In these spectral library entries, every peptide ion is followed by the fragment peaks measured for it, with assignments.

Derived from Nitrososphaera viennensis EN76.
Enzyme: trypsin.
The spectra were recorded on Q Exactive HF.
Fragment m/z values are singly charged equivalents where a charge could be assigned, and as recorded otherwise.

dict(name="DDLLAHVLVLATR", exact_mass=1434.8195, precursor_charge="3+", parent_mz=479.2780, peakList={99.044: 2, 109.065: 2, 110.072: (32, "H immonium"), 111.044: 5, 113.060: 3, 120.081: 3, 123.081: 2, 129.102: 2, 131.070: 2, 133.086: 28, 137.060: 3, 138.066: 3, 143.045: 3, 151.096: 2, 155.070: 5, 157.134: (3, "internal LA-CO"), 158.092: (3, "y1-NH3"), 158.964: 2, 159.077: 4, 162.091: 4, 166.061: 3, 167.045: 2, 169.086: 2, 175.119: (13, "y1"), 177.112: 9, 181.108: (8, "internal AH-CO"), 185.056: 48, 185.128: (3, "internal LA"), 185.165: (3, "internal VL-CO"), 192.077: 6, 195.123: 6, 199.096: 4, 199.181: (5, "internal LL-CO"), 201.124: (4, "internal DL-CO"), 203.066: (33, "a2"), 207.060: 2, 209.103: (31, "internal AH"), 209.140: (8, "internal HV-CO"), 209.979: 5, 213.160: (3, "internal VL"), 227.175: (5, "internal LL"), 229.118: (3, "internal DL"), 230.648: (3, "y4++"), 231.061: (36, "b2"), 231.074: 2, 237.135: (14, "internal HV"), 239.149: 4, 243.123: 6, 259.140: (6, "y2-NH3"), 276.166: (9, "y2"), 287.149: 5, 298.140: 4, 304.177: 3, 308.172: (22, "internal AHV"), 316.150: (6, "a3"), 322.187: (26, "internal LAH"), 330.175: (6, "y3-NH3"), 343.172: 2, 344.145: (13, "b3"), 347.204: (44, "y3"), 350.219: (3, "internal HVL"), 393.261: 6, 407.276: 5, 416.241: 2, 421.256: (16, "internal LAHV"), 435.271: (12, "internal LLAH"), 449.286: (2, "internal HVLV"), 454.824: 2, 460.287: (56, "y4"), 461.199: 6, 472.786: 2, 496.834: 2, 506.346: 5, 520.325: 3, 528.264: (3, "b5"), 529.329: 2, 534.340: 14, 559.356: (58, "y5"), 633.409: 3, 637.330: (2, "a6"), 647.315: (4, "b6-H2O"), 647.424: 4, 665.325: (16, "b6"), 672.440: (100, "y6"), 736.400: (3, "a7"), 746.383: (4, "b7-H2O"), 746.494: 5, 764.392: (27, "b7"), 771.509: (85, "y7"), 849.486: (4, "a8"), 859.468: (4, "b8-H2O"), 877.476: (18, "b8"), 908.568: (71, "y8"), 957.487: 32, 976.541: (4, "b9"), 979.605: (42, "y9"), 1092.688: (27, "y10"), 1205.772: (25, "y11"), 1320.796: (4, "y12"), 1380.853: 13})
Est. probability: 90%

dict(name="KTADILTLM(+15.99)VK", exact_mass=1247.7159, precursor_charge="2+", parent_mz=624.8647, peakList={87.100: 3, 101.071: 15, 101.108: (12, "a1"), 110.071: 7, 120.081: 4, 129.066: 4, 129.102: (100, "y1-H2O"), 130.086: (8, "y1-NH3"), 136.076: 3, 143.118: 5, 145.097: 4, 147.112: (16, "y1"), 151.086: 3, 155.118: 3, 158.964: 24, 166.086: 3, 171.113: 5, 175.119: 10, 185.129: 5, 187.071: 5, 201.123: 3, 210.440: 9, 212.139: (5, "b2-H2O"), 230.150: (10, "b2"), 232.140: 12, 233.164: 4, 239.095: 3, 242.150: 18, 246.181: (12, "y2"), 254.150: 5, 259.176: 5, 282.145: 4, 288.119: (3, "internal TAD"), 299.170: 4, 300.155: (8, "internal ADI"), 301.186: (5, "b3"), 303.857: 3, 329.218: (5, "y3-CH4SO"), 331.208: 9, 353.181: 3, 359.204: 6, 370.208: 4, 374.978: 3, 384.152: 3, 393.215: (12, "y3"), 398.203: (3, "b4-H2O"), 399.187: (5, "b4-NH3"), 416.214: (10, "b4"), 419.754: (3, "b8-H2O++"), 442.302: (3, "y4-CH4SO"), 460.251: 12, 473.245: 5, 501.303: (3, "a5"), 506.300: (8, "y4"), 511.287: (3, "b5-H2O"), 529.297: (8, "b5"), 543.349: (7, "y5-CH4SO"), 581.777: 3, 583.860: 9, 586.330: 11, 587.277: 4, 607.309: 14, 607.358: 5, 642.383: (5, "b6"), 647.309: 5, 656.433: (8, "y6-CH4SO"), 678.355: 29, 720.432: (22, "y6"), 743.428: (3, "b7"), 760.391: 3, 765.386: 29, 769.516: (10, "y7-CH4SO"), 833.517: (14, "y7"), 856.513: (6, "b8"), 862.404: 3, 877.414: 11, 879.431: 51, 884.543: (7, "y8-CH4SO"), 918.460: 9, 924.512: 4, 939.548: (3, "b9-CH4SO"), 948.447: 12, 948.542: (9, "y8"), 955.583: (19, "y9-CH4SO"), 989.475: 12, 990.465: 7, 996.421: 3, 1003.544: (4, "b9"), 1004.450: 4, 1007.495: 10, 1019.580: (31, "y9"), 1038.614: (5, "b10-CH4SO"), 1056.629: (28, "y10-CH4SO"), 1102.611: (5, "b10"), 1120.629: (26, "y10"), 1167.702: 12, 1184.723: 45, 1230.704: 17, 1247.621: 16, 1248.723: (86, "parent")})
Est. probability: 99%